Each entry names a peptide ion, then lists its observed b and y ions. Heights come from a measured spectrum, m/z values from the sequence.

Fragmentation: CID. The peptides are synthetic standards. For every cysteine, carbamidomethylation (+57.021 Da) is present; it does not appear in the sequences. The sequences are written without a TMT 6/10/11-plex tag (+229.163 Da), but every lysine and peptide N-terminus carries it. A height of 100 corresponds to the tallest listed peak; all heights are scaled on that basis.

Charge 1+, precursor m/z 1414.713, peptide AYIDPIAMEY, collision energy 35
```
464.27 , 7 "b2"
577.35 , 7 "b3"
692.38 , 100 "b4"
723.34 , 2 "y6"
789.43 , 3 "b5"
902.52 , 18 "b6"
973.56 , 22 "b7"
1104.60 , 21 "b8"
1233.64 , 54 "b9"
```

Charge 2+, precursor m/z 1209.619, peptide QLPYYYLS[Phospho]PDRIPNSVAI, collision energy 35
```
358.23 , 5 "b1"
471.31 , 15 "b2"
503.28 , 3 "y5"
568.37 , 2 "b3"
600.34 , 10 "y6"
681.34 , 3 "y12++"
713.42 , 8 "y7"
731.43 , 3 "b4"
762.88 , 4 "y13++"
844.41 , 13 "y14++"
853.41 , 3 "b11++"
869.52 , 58 "y8"
894.49 , 8 "b5"
909.96 , 13 "b12++"
958.48 , 6 "b13++"
1015.50 , 11 "b14++"
1031.01 , 11 "y17++"
1057.56 , 21 "b6"
1059.02 , 23 "b15++"
1081.60 , 100 "y10"
1108.55 , 2 "b16++"
1144.07 , 13 "b17++"
1170.64 , 14 "b7"
1361.68 , 3 "y12"
1524.75 , 5 "y13"
1549.72 , 16 "b10"
1705.82 , 4 "b11"
1818.90 , 10 "b12"
1850.87 , 15 "y15"
1947.93 , 5 "y16"
```

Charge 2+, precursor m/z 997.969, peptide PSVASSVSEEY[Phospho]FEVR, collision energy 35
```
327.22 , 2 "b1"
403.23 , 4 "y3"
414.26 , 26 "b2"
513.32 , 60 "b3"
526.21 , 2 "y7++"
550.30 , 8 "y4"
584.36 , 56 "b4"
619.26 , 3 "y9++"
662.78 , 3 "y10++"
671.39 , 38 "b5"
706.29 , 14 "y11++"
741.81 , 14 "y12++"
758.42 , 42 "b6"
793.33 , 47 "y5"
834.86 , 86 "y14++"
857.49 , 88 "b7"
922.37 , 31 "y6"
944.53 , 45 "b8"
1051.41 , 3 "y7"
1073.57 , 40 "b9"
1138.45 , 100 "y8"
1202.61 , 40 "b10"
1237.51 , 25 "y9"
1324.55 , 27 "y10"
1411.58 , 38 "y11"
1445.64 , 12 "b11"
1482.61 , 46 "y12"
1581.68 , 13 "y13"
1592.71 , 13 "b12"
1668.72 , 10 "y14"
1721.75 , 32 "b13"
1820.82 , 42 "b14"
```

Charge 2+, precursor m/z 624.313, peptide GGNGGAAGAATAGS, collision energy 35
```
335.16 , 3 "y4"
406.19 , 3 "y5"
477.23 , 1 "y6"
534.25 , 100 "y7"
572.30 , 45 "b5"
605.29 , 4 "y8"
643.34 , 3 "b6"
714.37 , 4 "b7"
771.39 , 1 "b8"
842.43 , 7 "b9"
913.47 , 9 "b10"
1014.52 , 4 "b11"
```

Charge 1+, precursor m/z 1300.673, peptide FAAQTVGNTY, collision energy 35
```
377.24 , 16 "b1"
448.28 , 41 "b2"
519.31 , 51 "b3"
647.37 , 94 "b4"
748.42 , 98 "b5"
782.37 , 2 "y7"
847.49 , 100 "b6"
904.51 , 39 "b7"
1018.55 , 57 "b8"
1119.60 , 37 "b9"
```

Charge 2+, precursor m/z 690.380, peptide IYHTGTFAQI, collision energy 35
```
260.16 , 2 "y2"
331.20 , 2 "y3"
343.25 , 1 "b1"
451.75 , 6 "b6++"
478.27 , 2 "y4"
506.32 , 3 "b2"
525.28 , 16 "b7++"
560.80 , 37 "b8++"
624.83 , 100 "b9++"
636.34 , 5 "y6"
643.38 , 13 "b3"
737.38 , 4 "y7"
744.42 , 5 "b4"
801.45 , 3 "b5"
874.44 , 2 "y8"
902.49 , 6 "b6"
1037.51 , 1 "y9"
1049.56 , 7 "b7"
1120.60 , 17 "b8"
```

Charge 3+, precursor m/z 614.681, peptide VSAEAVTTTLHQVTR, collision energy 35
```
276.17 , 4 "y2"
320.68 , 5 "y5++"
329.24 , 5 "b1"
375.24 , 10 "y3"
377.22 , 15 "y6++"
416.27 , 3 "b2"
427.75 , 3 "y7++"
478.27 , 9 "y8++"
487.31 , 13 "b3"
503.29 , 20 "y4"
528.79 , 23 "y9++"
578.33 , 14 "y10++"
640.35 , 50 "y5"
670.37 , 100 "b11++"
678.37 , 3 "y12++"
687.39 , 32 "b5"
713.89 , 3 "y13++"
734.40 , 45 "b12++"
753.44 , 17 "y6"
757.40 , 6 "y14++"
783.94 , 7 "b13++"
786.46 , 23 "b6"
834.46 , 11 "b14++"
854.48 , 23 "y7"
887.50 , 9 "b7"
955.53 , 14 "y8"
1056.58 , 11 "y9"
1089.60 , 2 "b9"
1202.68 , 1 "b10"
```

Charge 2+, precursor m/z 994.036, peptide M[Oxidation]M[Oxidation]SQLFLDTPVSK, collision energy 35
```
376.28 , 8 "y1"
377.21 , 3 "b1"
463.31 , 14 "y2"
562.38 , 2 "y3"
611.27 , 2 "b3"
659.43 , 32 "y4"
739.33 , 4 "b4"
760.48 , 100 "y5"
852.42 , 10 "b5"
875.50 , 16 "y6"
988.59 , 1 "y7"
999.48 , 2 "b6"
1112.57 , 8 "b7"
1135.66 , 12 "y8"
1227.60 , 41 "b8"
1248.74 , 7 "y9"
1328.64 , 11 "b9"
1376.80 , 2 "y10"
1463.83 , 4 "y11"
1524.76 , 4 "b11"
1610.87 , 2 "y12"
1611.80 , 5 "b12"
```

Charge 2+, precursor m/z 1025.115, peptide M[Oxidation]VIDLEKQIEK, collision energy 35
```
376.28 , 68 "y1"
377.21 , 13 "b1"
552.36 , 28 "y5++"
589.36 , 18 "b3"
616.88 , 3 "y6++"
618.40 , 10 "y3"
673.43 , 86 "y7++"
704.39 , 35 "b4"
716.42 , 9 "b8++"
746.46 , 20 "y4"
787.48 , 5 "y9++"
817.47 , 5 "b5"
837.48 , 39 "b10++"
946.51 , 80 "b6"
1103.72 , 70 "y5"
1232.76 , 18 "y6"
1345.85 , 100 "y7"
1431.83 , 3 "b8"
1460.87 , 39 "y8"
1544.91 , 14 "b9"
1573.96 , 26 "y9"
1673.02 , 15 "y10"
1673.95 , 17 "b10"
```

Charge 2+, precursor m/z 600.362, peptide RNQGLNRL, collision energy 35
```
288.20 , 1 "y2"
343.20 , 1 "b4++"
386.27 , 5 "b1"
456.76 , 6 "b6++"
500.31 , 3 "b2"
515.33 , 3 "y4"
534.81 , 100 "b7++"
572.35 , 5 "y5"
628.37 , 1 "b3"
700.41 , 3 "y6"
798.48 , 2 "b5"
814.45 , 11 "y7"
912.52 , 4 "b6"
```